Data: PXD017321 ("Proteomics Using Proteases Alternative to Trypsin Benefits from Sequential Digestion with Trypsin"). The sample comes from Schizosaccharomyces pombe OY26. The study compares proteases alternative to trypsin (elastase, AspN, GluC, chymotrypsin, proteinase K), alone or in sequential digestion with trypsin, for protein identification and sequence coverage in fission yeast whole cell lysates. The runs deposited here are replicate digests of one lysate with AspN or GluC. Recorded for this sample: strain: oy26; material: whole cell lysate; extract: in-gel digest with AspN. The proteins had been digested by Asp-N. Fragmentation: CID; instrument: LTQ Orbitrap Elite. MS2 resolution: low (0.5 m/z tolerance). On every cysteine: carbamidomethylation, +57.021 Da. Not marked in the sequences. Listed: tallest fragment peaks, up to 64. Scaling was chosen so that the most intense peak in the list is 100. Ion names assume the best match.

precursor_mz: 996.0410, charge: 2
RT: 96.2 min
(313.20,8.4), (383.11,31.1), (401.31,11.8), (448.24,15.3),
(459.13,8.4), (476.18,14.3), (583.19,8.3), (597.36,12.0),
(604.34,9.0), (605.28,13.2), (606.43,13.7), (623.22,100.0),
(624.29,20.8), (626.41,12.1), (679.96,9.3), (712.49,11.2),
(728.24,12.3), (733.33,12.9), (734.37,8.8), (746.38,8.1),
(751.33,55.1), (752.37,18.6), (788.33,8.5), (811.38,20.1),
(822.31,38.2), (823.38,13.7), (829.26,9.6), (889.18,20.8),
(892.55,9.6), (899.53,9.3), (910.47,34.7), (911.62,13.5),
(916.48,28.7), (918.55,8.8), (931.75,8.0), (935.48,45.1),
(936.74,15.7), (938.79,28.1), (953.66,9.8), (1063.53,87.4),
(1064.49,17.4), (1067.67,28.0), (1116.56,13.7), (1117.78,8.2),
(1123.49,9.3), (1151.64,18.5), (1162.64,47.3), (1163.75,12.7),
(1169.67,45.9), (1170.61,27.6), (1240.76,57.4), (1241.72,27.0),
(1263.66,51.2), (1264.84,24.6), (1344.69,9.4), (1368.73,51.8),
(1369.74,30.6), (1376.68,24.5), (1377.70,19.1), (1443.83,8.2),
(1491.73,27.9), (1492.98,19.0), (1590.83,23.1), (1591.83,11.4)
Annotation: b_4-H2O = 383.11, b_4 = 401.31, y_5-H2O = 605.28, y_5 = 623.22, y_5 iso1 = 624.29, b_7 = 728.24, y_6-H2O = 733.33, y_13 2+ = 746.38, y_6 = 751.33, y_6 iso1 = 752.37, b_8-H2O = 811.38, y_7 = 822.31, y_7 iso1 = 823.38, b_8 = 829.26, y_16 2+ = 889.18, b_9-H2O = 910.47, b_9-H2O iso1 = 911.62, y_8 = 935.48, y_17 2+ = 938.79, y_9 = 1063.53, y_9 iso1 = 1064.49, b_11-H2O = 1151.64, y_10 = 1162.64, y_10 iso1 = 1163.75, b_11 = 1169.67, b_11 iso1 = 1170.61, b_12 = 1240.76, b_12 iso1 = 1241.72, y_11 = 1263.66, y_11 iso1 = 1264.84, b_13 = 1368.73, b_13 iso1 = 1369.74, y_12 = 1376.68, y_12 iso1 = 1377.70, y_13 = 1491.73, y_14 = 1590.83, y_14 iso1 = 1591.83
Sequence: DVSVVDLTVKLAKPTNYE, firm
Mods: none | Molecular formula: C89H147N21O30 | Mass error: +2.6 ppm | Share of listed intensity explained: 77% | Bonds covered: 12 of 17 | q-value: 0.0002 | Order not fixed by the main ion series: S3-V4, P14-E18